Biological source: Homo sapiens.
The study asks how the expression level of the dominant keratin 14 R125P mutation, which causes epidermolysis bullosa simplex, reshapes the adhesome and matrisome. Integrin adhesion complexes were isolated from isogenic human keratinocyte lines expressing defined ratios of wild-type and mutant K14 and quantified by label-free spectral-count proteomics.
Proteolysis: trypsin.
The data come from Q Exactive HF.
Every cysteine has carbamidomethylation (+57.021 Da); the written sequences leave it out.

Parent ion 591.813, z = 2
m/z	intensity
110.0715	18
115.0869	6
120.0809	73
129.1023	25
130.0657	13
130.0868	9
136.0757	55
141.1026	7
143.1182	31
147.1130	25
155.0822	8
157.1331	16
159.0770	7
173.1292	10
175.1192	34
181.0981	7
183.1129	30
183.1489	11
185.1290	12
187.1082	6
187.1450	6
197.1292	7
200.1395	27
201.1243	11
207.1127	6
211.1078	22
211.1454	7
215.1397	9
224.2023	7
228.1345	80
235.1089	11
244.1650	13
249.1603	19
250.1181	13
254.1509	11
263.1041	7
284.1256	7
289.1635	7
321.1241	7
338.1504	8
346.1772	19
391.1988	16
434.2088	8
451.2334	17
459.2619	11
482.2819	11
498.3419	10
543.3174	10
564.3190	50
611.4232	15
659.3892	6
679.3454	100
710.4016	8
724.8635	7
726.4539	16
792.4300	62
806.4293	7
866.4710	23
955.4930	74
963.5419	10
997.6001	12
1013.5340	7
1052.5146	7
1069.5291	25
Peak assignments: y1 175.1192; y2 338.1504; y3 451.2334; y4 564.3190; y5 679.3454; y6 792.4300; y7 955.4930; y8 1069.5291; b2 228.1345; b3 391.1988; y2-17 321.1241; y3-17 434.2088; y8-17 1052.5146; b2-17 211.1078; a2 200.1395; immonium Y 136.0757
Best match: LNYLDILM[+31.9898]R (highly likely)
PTMs: dioxidation on M8
Elemental formula: C52H87N13O16S
Monoisotopic mass: 1181.6114 Da
Share of listed intensity explained: 49%
Bonds covered: 8 of 8
Source protein: Integrin alpha-6 (ITGA6, P23229)
Position in protein: 1007-1015
Taxon: Homo sapiens
Observed mass: 1181.611 Da